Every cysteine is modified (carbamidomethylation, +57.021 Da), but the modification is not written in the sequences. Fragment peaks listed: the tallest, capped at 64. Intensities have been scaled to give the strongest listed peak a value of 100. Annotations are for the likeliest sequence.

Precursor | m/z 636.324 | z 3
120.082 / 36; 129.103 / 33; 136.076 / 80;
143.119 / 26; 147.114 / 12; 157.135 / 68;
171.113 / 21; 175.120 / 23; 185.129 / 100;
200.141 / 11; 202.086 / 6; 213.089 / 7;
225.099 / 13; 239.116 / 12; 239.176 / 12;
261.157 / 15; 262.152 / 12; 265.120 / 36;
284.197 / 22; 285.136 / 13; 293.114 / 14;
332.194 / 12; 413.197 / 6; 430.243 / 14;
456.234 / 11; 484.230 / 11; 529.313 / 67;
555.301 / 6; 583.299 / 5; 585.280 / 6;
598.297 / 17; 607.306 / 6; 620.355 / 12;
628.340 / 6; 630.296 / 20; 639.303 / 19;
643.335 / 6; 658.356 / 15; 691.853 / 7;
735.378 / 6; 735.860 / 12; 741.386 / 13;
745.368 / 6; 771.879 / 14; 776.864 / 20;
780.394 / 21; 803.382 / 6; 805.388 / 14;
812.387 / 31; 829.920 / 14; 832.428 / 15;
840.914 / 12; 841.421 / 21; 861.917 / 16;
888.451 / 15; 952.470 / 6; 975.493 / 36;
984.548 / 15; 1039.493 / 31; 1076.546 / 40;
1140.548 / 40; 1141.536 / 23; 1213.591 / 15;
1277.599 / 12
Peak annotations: 175.12 is y1; 262.15 is y2; 529.31 is y5; 658.36 is y6; 805.39 is y7; 952.47 is y8; 1039.49 is y9; 1140.55 is y10; 1277.60 is y11; 639.30 is y11²⁺; 776.86 is y14²⁺; 812.39 is y15²⁺; 861.92 is y16²⁺; 185.13 is b2; 284.20 is b3; 975.49 is y9-CH4SO; 1076.55 is y10-CH4SO; 607.31 is y11-CH4SO²⁺; 630.30 is y11-H2O²⁺; 803.38 is y15-H2O²⁺; 829.92 is y16-CH4SO²⁺; 157.14 is a2; 143.12 is internal-AV-CO; 171.11 is internal-AV; 239.12 is internal-HT; 285.14 is internal-FH; 413.20 is internal-GAFH; 120.08 is imm F
Peptide: LAVAGAFHTSFM[+15.9949]EPAVSR
Confidence in the match: 99%
PTMs: oxidation on M12

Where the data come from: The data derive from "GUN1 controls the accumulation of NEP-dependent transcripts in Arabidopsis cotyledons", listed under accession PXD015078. Sample from Arabidopsis thaliana. Conditions of this sample: strain: Col-0; genotype: wild type; material: seedlings (cotyledons); treatment: lincomycin; time: 6 days after sowing; extract: soluble protein fraction. Cleavage enzyme: trypsin. Data acquired on Q Exactive.